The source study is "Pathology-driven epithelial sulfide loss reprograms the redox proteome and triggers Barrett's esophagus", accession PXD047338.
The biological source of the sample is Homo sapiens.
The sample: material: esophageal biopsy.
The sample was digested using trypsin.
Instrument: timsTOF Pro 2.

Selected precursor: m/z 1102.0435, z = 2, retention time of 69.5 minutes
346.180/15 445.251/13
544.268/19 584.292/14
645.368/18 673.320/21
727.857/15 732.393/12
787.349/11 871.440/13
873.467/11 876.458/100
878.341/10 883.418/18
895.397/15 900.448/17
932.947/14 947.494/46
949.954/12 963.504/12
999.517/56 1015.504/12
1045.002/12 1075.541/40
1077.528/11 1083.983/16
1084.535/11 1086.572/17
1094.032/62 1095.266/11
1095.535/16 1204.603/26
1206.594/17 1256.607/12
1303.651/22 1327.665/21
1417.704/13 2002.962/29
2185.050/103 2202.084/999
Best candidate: SSLQQENLVEQAGSSSLVNGR
How sure: 99%
Molecular formula: C89H151N29O36
Calculated mass: 2202.0877 Da
Precursor error: -6.9 ppm
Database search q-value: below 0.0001
Protein's organism: Homo sapiens
Observed mass: 2202.072 Da
Fragment ions: 346.180 [y3]; 445.251 [y4]; 544.268 [b5]; 645.368 [y6]; 673.320 [b6]; 732.393 [y7]; 787.349 [b7]; 876.458 [y9]; 883.418 [b8-NH3]; 900.448 [b8]; 947.494 [y10]; 949.954 [y18-NH3²⁺]; 999.517 [b9]; 1075.541 [y11]; 1204.603 [y12]; 1256.607 [b11]; 1303.651 [y13]; 1327.665 [b12]